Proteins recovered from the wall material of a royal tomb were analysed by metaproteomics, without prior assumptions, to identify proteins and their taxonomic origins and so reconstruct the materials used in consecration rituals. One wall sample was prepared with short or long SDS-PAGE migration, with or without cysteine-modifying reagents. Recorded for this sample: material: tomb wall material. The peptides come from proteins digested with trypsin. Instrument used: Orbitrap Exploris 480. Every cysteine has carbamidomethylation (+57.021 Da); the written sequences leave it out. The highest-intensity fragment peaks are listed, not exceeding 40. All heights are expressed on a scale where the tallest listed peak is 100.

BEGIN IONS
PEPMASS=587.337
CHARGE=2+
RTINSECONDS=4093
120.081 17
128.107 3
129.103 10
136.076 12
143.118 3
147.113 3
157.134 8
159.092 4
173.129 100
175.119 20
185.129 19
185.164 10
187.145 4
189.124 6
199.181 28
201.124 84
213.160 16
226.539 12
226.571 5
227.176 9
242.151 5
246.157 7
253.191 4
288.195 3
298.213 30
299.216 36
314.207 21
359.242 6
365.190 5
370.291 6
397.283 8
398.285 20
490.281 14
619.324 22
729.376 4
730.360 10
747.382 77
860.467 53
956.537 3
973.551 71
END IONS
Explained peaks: 175.119 y1 +R | 246.157 y2 +A | 359.242 y3 +I | 490.281 y4 +M | 619.324 y5 +E | 747.382 y6 +Q | 860.467 y7 +I | 973.551 y8 +L | 201.124 b2 +TV | 314.207 b3 +L | 729.376 y6-H2O | 730.360 y6-NH3 | 365.190 y6-H2O 2+ | 173.129 a2 | 157.134 internal IA-CO | 185.129 internal IA | 185.164 internal VL-CO | 199.181 internal LI-CO | 213.160 internal VL | 227.176 internal LI | 242.151 internal IQ
Rank 1: TVLIQEMIAR
Reliability: firm
Mods: none | Calculated monoisotopic mass: 1172.6587 Da | Explained intensity: 75% | Bond coverage: 8 of 9 | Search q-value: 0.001 | Order taken from the database: T1-V2